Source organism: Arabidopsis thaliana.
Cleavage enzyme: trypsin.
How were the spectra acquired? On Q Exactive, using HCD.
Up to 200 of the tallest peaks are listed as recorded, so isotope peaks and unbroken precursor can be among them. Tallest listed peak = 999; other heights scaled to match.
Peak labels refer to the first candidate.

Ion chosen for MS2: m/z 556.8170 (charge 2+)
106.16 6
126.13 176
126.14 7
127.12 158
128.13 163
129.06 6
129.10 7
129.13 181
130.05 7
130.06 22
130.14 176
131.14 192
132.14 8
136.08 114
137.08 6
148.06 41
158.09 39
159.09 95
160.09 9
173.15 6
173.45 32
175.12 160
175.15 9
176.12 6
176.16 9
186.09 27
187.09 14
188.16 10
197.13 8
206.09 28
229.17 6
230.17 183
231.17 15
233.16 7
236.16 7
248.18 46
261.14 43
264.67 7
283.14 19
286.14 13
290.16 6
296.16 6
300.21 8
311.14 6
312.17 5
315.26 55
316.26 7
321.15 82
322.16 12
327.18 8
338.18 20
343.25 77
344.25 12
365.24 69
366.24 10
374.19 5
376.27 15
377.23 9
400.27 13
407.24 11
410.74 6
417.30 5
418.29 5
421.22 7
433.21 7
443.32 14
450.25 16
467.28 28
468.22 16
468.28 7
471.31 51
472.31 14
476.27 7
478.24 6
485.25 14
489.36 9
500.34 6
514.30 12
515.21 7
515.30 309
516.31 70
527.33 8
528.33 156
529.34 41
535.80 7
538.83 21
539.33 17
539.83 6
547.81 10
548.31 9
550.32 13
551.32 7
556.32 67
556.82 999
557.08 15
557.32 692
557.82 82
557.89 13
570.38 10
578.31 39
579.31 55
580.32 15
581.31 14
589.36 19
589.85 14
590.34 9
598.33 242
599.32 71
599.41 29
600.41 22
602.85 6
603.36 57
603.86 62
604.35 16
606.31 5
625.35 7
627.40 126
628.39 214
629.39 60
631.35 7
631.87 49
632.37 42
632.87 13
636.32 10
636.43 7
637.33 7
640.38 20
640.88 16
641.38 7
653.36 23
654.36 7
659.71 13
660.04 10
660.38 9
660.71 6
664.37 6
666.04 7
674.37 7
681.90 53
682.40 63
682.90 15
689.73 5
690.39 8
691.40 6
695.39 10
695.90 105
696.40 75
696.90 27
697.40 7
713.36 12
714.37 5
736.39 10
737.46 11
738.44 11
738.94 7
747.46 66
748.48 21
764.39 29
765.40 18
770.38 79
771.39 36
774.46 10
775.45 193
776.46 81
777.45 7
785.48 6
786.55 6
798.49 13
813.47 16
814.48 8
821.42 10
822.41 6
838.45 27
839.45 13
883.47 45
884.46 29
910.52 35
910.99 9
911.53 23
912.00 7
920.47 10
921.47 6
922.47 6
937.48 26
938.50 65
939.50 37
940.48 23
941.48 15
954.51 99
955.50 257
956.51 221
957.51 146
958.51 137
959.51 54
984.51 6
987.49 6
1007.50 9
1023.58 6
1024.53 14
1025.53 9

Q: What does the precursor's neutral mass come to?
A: Subtract 1.00728 from the m/z and multiply the result by 2: 1111.619 Da.

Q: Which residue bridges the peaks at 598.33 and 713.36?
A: The gap amounts to 115.03; the matching residue is aspartate (D) at residue mass 115.03.

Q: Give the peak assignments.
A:
y1: 175.12
y2: 338.18
y3: 485.25
y4: 598.33
y5: 713.36
y6: 770.38
b1: 343.25
b2: 400.27
b3: 515.30
b4: 628.39
b5: 775.45
y1-NH3: 158.09
y2-NH3: 321.15
y3-NH3: 468.22
y4-NH3: 581.31
a1: 315.26
a5: 747.46
prec-H2O++: 547.81
prec++: 556.82
GDL internal: 286.14
GDLF internal: 433.21
immonium Y: 136.08
cleaved tag: 230.17
reporter: 126.13
reporter: 127.12
reporter: 128.13
reporter: 129.13
reporter: 130.14
reporter: 131.14
reporter iso1: 132.14
immonium Y iso1: 137.08
y1 iso1: 176.12
cleaved tag iso1: 231.17
a1 iso1: 316.26
y2-NH3 iso1: 322.16
b1 iso1: 344.25
b3 iso1: 516.31
prec-H2O++ iso1: 548.31
prec++ iso1: 557.32
prec++ iso2: 557.82
b4 iso1: 629.39
y5 iso1: 714.37
y6 iso1: 771.39
b5 iso1: 776.46
b5 iso2: 777.45

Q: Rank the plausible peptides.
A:
1. [+229.1629]-LGDLFYR (prob. 0.95)

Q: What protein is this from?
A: V-type proton ATPase catalytic subunit A (VHA-A, O23654), residues 578 to 584; the same sequence is also encoded elsewhere (other genes: 8).

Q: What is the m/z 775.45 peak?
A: m/z 775.45 is b5: the first 5 residues (LGDLF), charge 1+.